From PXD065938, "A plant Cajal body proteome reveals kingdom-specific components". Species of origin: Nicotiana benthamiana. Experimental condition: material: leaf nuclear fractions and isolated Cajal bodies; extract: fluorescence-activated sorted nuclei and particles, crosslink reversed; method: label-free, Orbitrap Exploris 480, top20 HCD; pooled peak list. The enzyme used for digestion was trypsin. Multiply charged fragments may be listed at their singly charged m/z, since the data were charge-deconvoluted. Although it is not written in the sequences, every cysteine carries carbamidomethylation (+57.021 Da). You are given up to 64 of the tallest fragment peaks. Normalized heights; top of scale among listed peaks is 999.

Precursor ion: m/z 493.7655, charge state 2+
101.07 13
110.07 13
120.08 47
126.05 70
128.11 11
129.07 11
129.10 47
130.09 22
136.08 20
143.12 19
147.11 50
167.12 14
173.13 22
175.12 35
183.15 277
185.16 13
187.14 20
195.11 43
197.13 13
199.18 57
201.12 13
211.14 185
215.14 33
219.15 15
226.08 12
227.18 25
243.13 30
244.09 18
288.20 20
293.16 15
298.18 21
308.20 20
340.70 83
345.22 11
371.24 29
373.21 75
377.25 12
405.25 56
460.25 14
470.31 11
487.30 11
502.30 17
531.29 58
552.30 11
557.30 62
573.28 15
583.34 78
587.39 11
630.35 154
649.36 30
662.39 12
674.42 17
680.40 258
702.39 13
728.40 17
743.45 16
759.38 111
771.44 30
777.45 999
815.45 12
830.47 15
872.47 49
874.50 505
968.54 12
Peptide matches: {"[Acetyl]-GGSIVNEIR": "outside chance"}
Measured neutral mass: 985.516 Da
Annotated peaks: 175.12 = y1, 288.20 = y2, 531.29 = y4, 630.35 = y5, 743.45 = y6, 830.47 = y7, 244.09 = b3, 226.08 = b3-H2O, 129.07 = a2